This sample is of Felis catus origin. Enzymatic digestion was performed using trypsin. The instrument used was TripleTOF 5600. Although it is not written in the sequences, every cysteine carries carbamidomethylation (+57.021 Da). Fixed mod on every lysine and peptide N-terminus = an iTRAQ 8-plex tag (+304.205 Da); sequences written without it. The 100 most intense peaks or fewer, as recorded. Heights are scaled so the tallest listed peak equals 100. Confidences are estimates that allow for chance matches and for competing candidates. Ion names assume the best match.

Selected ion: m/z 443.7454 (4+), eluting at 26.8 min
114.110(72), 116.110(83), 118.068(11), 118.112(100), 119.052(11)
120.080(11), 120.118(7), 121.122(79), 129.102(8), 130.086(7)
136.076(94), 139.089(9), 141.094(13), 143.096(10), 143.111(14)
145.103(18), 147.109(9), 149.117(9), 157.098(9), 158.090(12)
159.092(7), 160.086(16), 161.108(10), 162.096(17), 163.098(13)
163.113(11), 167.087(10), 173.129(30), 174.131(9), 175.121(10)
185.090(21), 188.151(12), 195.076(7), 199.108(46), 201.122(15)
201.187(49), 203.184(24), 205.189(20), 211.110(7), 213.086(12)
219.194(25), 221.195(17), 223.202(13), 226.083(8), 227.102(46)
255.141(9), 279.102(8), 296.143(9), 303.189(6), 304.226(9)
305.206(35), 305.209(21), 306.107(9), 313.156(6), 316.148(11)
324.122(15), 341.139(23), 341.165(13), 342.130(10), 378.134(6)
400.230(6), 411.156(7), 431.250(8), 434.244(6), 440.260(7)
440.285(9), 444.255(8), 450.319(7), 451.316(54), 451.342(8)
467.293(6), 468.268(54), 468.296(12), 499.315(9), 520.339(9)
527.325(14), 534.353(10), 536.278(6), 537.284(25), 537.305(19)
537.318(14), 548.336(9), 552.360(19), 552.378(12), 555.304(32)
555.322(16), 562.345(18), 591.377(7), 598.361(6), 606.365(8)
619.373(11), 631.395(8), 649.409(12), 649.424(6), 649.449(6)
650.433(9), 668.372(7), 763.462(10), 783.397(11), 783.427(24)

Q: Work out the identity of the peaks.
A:
114.110,reporter
116.110,reporter
118.112,reporter
120.118,reporter
121.122,reporter
136.076,imm(Y)
316.148,int SLD
342.130,int DPE
440.285,a1
451.316,y1
468.268,b1
534.353,y2-H2O
537.305,b2-H2O
552.360,y2
555.304,b2
631.395,y3-H2O
649.424,y3
763.462,y4
783.427,b4

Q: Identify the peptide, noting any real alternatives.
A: YSLDPENPTK
Match confidence: 99%
Not ruled out: none

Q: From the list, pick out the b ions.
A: b1, b2 and b4.